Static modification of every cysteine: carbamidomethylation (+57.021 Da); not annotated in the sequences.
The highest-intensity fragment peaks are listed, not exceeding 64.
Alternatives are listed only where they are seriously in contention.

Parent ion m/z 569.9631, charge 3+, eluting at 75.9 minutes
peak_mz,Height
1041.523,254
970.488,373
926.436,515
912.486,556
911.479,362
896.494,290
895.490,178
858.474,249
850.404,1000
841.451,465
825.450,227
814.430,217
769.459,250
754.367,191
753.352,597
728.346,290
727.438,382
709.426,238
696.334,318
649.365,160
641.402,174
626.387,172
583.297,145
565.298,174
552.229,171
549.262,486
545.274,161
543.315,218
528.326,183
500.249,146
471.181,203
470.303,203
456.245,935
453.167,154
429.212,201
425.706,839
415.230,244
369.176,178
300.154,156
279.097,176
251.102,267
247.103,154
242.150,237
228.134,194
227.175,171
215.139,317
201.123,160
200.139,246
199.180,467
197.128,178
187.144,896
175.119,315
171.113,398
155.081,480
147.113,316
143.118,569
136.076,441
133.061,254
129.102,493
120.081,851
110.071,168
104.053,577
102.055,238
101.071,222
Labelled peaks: 175.119 = y(1) +R | 549.262 = y(5) | 696.334 = y(6) +F | 753.352 = y(7) +G | 850.404 = y(8) +P | 425.706 = y(8)++ | 626.387 = b(6) | 727.438 = b(7) +T | 858.474 = b(8) +M | 709.426 = b(7)-H2O | 841.451 = b(8)-NH3 | 104.053 = immonium M | 120.081 = immonium F
Matches: {"KDIIGVTMPGFGTTDR": "75%", "KDILGVTMPGFGTTDR": "25%"}
Leucine and isoleucine cannot be told apart here.
Observed mass: 1706.867 Da
Further peaks fit a co-eluting peptide: VAELYAAFEK/2 at m/z 570.80, with 147.113 = y(1) | 171.113 = b(2) | 300.154 = b(3) | 565.298 = y(5) | 970.488 = y(8) | 1041.523 = y(9)

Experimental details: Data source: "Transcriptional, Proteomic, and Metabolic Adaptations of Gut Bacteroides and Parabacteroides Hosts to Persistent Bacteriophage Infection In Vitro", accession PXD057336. The study asks how gut Bacteroides and Parabacteroides hosts adapt to persistent phage infection (crAss-like and other phages), allowing phage and host to coexist. Four phage-host pairs were serially co-cultured with phage, or without phage as controls, for 5 days in FAB medium, with 4 biological replicates each. Cell pellets and culture supernatants were collected at mid-log phase on day 5 for proteomics. Cleavage enzyme: trypsin. Which instrument and fragmentation? Orbitrap Exploris 480 and HCD.